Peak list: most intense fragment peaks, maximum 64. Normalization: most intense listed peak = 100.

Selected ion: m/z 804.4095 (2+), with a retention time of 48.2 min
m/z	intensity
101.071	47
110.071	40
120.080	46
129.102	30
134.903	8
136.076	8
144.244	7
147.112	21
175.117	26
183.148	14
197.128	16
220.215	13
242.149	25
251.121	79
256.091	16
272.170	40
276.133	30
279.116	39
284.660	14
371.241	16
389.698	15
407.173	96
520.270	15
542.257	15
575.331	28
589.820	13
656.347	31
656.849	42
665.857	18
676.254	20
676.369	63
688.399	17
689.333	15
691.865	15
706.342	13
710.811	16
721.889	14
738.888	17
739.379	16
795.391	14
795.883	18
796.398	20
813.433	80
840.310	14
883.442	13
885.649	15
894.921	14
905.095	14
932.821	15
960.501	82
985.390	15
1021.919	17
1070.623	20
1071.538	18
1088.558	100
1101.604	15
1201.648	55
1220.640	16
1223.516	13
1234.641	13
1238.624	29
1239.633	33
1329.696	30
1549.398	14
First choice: MFQIQFHTGFVPR, probability 99%
Modifications: none; Elemental formula: C76H110N20O17S; Monoisotopic mass: 1606.8079 Da; Matched intensity: 65%
Identified fragments:
101.071	47	immonium Q
110.071	40	immonium H
120.080	46	immonium F
129.102	30	unassigned
134.903	8	unassigned
136.076	8	unassigned
144.244	7	unassigned
147.112	21	unassigned
175.117	26	y1
183.148	14	unassigned
197.128	16	internal VP
220.215	13	unassigned
242.149	25	internal QI
251.121	79	a2
256.091	16	unassigned
272.170	40	y2
276.133	30	internal FQ
279.116	39	b2
284.660	14	unassigned
371.241	16	y3
389.698	15	unassigned
407.173	96	b3
520.270	15	unassigned
542.257	15	unassigned
575.331	28	y5
589.820	13	unassigned
656.347	31	y11-18^2
656.849	42	y11-17^2
665.857	18	unassigned
676.254	20	unassigned
676.369	63	y6
688.399	17	unassigned
689.333	15	unassigned
691.865	15	unassigned
706.342	13	unassigned
710.811	16	unassigned
721.889	14	unassigned
738.888	17	y12^2
739.379	16	unassigned
795.391	14	b6
795.883	18	precursor-17^2
796.398	20	y7-17
813.433	80	y7
840.310	14	unassigned
883.442	13	unassigned
885.649	15	unassigned
894.921	14	unassigned
905.095	14	unassigned
932.821	15	unassigned
960.501	82	y8
985.390	15	unassigned
1021.919	17	unassigned
1070.623	20	unassigned
1071.538	18	y9-17
1088.558	100	y9
1101.604	15	unassigned
1201.648	55	y10
1220.640	16	unassigned
1223.516	13	unassigned
1234.641	13	unassigned
1238.624	29	unassigned
1239.633	33	unassigned
1329.696	30	y11
1549.398	14	unassigned

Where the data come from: Sample conditions: run type: standard. The experiment used HCD for fragmentation. The sample consists of synthetic peptides.